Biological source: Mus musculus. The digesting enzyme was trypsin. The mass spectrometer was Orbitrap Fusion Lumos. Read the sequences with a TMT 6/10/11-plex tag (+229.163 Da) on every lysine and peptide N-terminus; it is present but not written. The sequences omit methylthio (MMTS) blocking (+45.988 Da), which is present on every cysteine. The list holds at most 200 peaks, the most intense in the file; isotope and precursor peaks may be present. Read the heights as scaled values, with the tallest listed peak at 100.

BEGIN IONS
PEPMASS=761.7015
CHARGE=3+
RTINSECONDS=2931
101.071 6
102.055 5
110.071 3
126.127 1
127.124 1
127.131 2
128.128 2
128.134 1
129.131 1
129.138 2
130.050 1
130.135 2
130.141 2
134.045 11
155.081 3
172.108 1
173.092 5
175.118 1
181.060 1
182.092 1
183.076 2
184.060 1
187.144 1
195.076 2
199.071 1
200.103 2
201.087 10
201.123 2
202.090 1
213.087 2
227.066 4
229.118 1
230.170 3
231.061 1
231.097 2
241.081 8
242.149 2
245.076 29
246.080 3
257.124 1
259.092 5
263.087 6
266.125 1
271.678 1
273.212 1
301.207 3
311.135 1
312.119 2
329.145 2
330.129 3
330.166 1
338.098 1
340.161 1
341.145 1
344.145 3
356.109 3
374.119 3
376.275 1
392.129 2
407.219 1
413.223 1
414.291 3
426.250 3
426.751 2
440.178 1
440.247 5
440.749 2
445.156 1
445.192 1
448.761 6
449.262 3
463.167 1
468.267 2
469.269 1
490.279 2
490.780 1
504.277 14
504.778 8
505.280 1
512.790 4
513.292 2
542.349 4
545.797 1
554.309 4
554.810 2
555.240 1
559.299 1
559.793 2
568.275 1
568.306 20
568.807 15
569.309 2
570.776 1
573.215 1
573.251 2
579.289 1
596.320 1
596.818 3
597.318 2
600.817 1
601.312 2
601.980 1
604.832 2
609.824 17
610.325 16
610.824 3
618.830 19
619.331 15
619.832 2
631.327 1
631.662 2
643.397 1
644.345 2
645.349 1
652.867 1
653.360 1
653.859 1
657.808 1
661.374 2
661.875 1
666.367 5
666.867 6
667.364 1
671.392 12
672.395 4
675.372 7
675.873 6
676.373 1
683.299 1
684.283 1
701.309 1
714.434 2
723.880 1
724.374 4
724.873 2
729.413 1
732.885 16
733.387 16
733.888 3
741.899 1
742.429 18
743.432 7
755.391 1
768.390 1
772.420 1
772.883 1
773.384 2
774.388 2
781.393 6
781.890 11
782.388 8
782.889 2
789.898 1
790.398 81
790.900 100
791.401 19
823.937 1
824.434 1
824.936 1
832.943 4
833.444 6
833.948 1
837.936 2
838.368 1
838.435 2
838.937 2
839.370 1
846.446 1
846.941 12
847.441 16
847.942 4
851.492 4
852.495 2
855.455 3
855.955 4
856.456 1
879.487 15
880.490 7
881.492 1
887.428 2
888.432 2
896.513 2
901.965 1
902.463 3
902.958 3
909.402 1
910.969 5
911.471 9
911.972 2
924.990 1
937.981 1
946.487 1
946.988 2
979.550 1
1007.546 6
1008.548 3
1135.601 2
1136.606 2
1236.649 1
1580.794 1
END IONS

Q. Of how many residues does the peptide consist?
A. Length: 18 residues.

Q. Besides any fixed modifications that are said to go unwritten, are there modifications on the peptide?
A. Modifications to report: none.

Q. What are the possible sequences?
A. ALQEAHQQTLDDLQAEED
Confidence in the match: 99%
Alternatives: none

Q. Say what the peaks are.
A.
- 101.071: immonium Q
- 102.055: immonium E
- 110.071: immonium H
- 126.127: reporter ion
- 127.124: reporter ion
- 127.131: reporter ion
- 128.128: reporter ion
- 128.134: reporter ion
- 129.131: reporter ion
- 129.138: reporter ion
- 130.135: reporter ion
- 130.141: reporter ion
- 134.045: y1
- 172.108: QA-CO internal
- 173.092: EA-CO internal
- 183.076: EA-H2O internal
- 200.103: QA internal
- 201.087: EA internal
- 201.123: LD-CO internal
- 202.090: EA internal M+1
- 229.118: LD internal
- 230.170: whole tag
- 231.061: DD internal
- 231.097: EE-CO internal
- 241.081: EE-H2O internal
- 242.149: LQ internal
- 245.076: y2-H2O
- 246.080: y2-H2O M+1
- 257.124: QQ internal
- 259.092: EE internal
- 263.087: y2
- 266.125: HQ internal
- 273.212: a1
- 301.207: b1
- 311.135: QEA-H2O internal
- 312.119: AEE-H2O internal
- 329.145: QEA internal
- 330.129: AEE internal
- 330.166: TLD internal
- 344.145: LDD internal
- 374.119: y3-H2O
- 392.129: y3
- 414.291: b2
- 440.247: b6²⁺
- 440.749: b6²⁺ M+1
- 445.156: y4-H2O
- 445.192: TLDD internal
- 463.167: y4
- 504.277: b7²⁺
- 504.778: b7²⁺ M+1
- 505.280: b7²⁺ M+2
- 542.349: b3
- 559.299: b8-H2O²⁺
- 559.793: b8-NH3²⁺
- 568.306: b8²⁺
- 568.807: b8²⁺ M+1
- 569.309: b8²⁺ M+2
- 573.215: y5-H2O
- 609.824: b9-H2O²⁺
- 610.325: b9-H2O²⁺ M+1
- 610.824: b9-H2O²⁺ M+2
- 618.830: b9²⁺
- 619.331: b9²⁺ M+1
- 619.832: b9²⁺ M+2
- 643.397: a4
- 666.367: b10-H2O²⁺
- 666.867: b10-H2O²⁺ M+1
- 667.364: b10-H2O²⁺ M+2
- 671.392: b4
- 672.395: b4 M+1
- 675.372: b10²⁺
- 675.873: b10²⁺ M+1
- 676.373: b10²⁺ M+2
- 714.434: a5
- 723.880: b11-H2O²⁺
- 724.374: b11-NH3²⁺
- 724.873: b11-NH3²⁺ M+1
- 732.885: b11²⁺
- 733.387: b11²⁺ M+1
- 733.888: b11²⁺ M+2
- 742.429: b5
- 743.432: b5 M+1
- 781.393: b12-H2O²⁺
- 781.890: b12-NH3²⁺
- 782.388: b12-NH3²⁺ M+1
- 782.889: b12-NH3²⁺ M+2
- 790.398: b12²⁺
- 790.900: b12²⁺ M+1
- 791.401: b12²⁺ M+2
- 837.936: b13-H2O²⁺
- 838.435: b13-H2O²⁺ M+1
- 838.937: b13-H2O²⁺ M+2
- 846.941: b13²⁺
- 847.441: b13²⁺ M+1
- 847.942: b13²⁺ M+2
- 851.492: a6
- 852.495: a6 M+1
- 879.487: b6
- 880.490: b6 M+1
- 881.492: b6 M+2
- 901.965: b14-H2O²⁺
- 902.463: b14-NH3²⁺
- 902.958: b14-NH3²⁺ M+1
- 910.969: b14²⁺
- 911.471: b14²⁺ M+1
- 911.972: b14²⁺ M+2
- 937.981: b15-NH3²⁺
- 946.487: b15²⁺
- 979.550: a7
- 1007.546: b7
- 1008.548: b7 M+1
- 1135.601: b8
- 1136.606: b8 M+1
- 1236.649: b9

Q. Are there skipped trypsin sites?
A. None were missed.

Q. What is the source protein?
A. Myosin-2 (Myh2, G3UW82), residues 1005 to 1022 (other genes whose proteins hold it: 4).